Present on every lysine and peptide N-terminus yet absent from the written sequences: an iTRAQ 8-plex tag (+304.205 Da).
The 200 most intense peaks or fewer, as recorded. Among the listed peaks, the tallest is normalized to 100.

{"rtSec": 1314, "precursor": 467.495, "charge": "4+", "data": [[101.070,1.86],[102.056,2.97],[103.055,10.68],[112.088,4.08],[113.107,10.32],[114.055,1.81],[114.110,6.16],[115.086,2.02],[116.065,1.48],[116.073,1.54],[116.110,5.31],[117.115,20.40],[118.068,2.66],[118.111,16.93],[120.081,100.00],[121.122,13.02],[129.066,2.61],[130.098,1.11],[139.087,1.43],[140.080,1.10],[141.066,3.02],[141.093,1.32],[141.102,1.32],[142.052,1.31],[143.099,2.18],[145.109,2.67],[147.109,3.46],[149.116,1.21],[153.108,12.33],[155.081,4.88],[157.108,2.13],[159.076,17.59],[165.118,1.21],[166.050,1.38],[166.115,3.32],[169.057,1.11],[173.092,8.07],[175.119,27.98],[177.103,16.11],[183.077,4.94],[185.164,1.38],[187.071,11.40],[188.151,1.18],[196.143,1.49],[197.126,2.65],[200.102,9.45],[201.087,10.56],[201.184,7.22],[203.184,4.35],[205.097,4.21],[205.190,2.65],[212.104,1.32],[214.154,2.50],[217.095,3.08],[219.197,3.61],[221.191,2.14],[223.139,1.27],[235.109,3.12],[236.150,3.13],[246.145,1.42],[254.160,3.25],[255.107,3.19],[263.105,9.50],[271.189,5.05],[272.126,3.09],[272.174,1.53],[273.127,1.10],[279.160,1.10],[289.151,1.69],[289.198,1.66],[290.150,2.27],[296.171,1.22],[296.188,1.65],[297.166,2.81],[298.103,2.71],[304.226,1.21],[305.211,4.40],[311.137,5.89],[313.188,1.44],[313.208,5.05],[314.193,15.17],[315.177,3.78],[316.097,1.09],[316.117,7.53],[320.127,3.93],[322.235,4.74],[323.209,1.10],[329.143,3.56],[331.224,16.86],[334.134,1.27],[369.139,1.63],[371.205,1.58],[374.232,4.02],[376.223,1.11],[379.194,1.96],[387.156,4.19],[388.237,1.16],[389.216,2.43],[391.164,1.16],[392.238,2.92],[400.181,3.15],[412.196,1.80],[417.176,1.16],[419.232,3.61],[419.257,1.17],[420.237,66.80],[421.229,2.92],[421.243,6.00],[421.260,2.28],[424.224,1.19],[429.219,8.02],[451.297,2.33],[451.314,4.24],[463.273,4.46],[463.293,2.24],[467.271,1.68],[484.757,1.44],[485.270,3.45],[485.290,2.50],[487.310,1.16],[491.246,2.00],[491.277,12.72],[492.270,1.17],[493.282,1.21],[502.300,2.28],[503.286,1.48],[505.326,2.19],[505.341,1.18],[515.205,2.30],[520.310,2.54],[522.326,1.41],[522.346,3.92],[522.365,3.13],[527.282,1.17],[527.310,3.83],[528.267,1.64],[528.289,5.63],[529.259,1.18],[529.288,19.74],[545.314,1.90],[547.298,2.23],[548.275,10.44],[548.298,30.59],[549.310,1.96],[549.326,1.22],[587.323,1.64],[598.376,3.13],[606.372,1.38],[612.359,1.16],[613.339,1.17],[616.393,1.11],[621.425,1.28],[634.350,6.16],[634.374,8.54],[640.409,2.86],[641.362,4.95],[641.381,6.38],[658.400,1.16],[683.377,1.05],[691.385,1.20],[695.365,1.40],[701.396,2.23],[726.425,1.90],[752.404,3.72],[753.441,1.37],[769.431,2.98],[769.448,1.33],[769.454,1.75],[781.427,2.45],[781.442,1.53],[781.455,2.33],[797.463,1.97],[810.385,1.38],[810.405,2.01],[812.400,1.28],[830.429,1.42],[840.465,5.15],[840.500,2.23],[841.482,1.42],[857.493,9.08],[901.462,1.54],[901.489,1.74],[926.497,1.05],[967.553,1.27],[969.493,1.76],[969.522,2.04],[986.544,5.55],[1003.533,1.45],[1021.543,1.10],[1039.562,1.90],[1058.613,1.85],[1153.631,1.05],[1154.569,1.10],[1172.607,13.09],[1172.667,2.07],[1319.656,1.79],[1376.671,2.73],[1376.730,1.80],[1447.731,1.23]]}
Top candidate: DAGFDAEAQIVDRR (99%)
Formula: C72[13C]7H127N24[15N]O27 | Matched intensity: 57% | Protein match: Peptide ABC transporter substrate-binding protein (TEU_03185, A0A097QSJ9) | Residues: 556-569 | Order not fixed by the main ion series: A8-Q9, V11-D12
Fragment ions:
ion	m/z
y1	175.119
y2	331.224
y2^2	166.115
y4	545.314
y5	658.400
y7	857.493
y8	986.544
y9^2	529.288
y10	1172.607
y11	1319.656
y12	1376.671
y13	1447.731
b1	420.237
b2	491.277
b3	548.298
b4	695.365
b5	810.405
y1-18	157.108
y2-18	313.208
y2-17	314.193
y3-17	429.219
y4-18	527.310
y4-17	528.289
y5-18	640.409
y5-17	641.381
y6-17	769.431
y7-17	840.465
y8-17	969.522
y8-18^2	484.757
y8-17^2	485.270
y9-18	1039.562
y10-18	1154.569
a1	392.238
a2	463.273
a3	520.310
internal-AG	129.066
internal-DA-28	159.076
internal-AE-28	173.092
internal-GF-28	177.103
internal-AE-18	183.077
internal-DA	187.071
internal-AQ	200.102
internal-AE	201.087
internal-GF	205.097
internal-FD-28	235.109
internal-FD	263.105
internal-AEA	272.126
internal-DAE-18	298.103
internal-EAQ-18	311.137
internal-AQI	313.188
internal-DAE	316.117
internal-GFD	320.127
internal-EAQ	329.143
internal-VDR	371.205
internal-DAEA	387.156
internal-AGFD	391.164
internal-AEAQ	400.181
imm. Q	101.070
imm. E	102.056
imm. R-17	112.088
intact tag	305.211
reporter	113.107
reporter	114.110
reporter	116.110
reporter	117.115
reporter	118.111
reporter	121.122
internal-AEA isotope	273.127
b1 isotope	421.243
b3 isotope	549.310
y7-17 isotope	841.482

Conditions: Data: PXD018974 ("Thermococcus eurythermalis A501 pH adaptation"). Taxon: Thermococcus eurythermalis. The sample: strain: A501; material: cells; medium: Thermococcales rich medium; time: mid-exponential phase; mixed conditions: pH 4, pH 7 (control), pH 9; genome: CP008887-CP008888. The digesting enzyme was trypsin. Source instrument: TripleTOF 5600.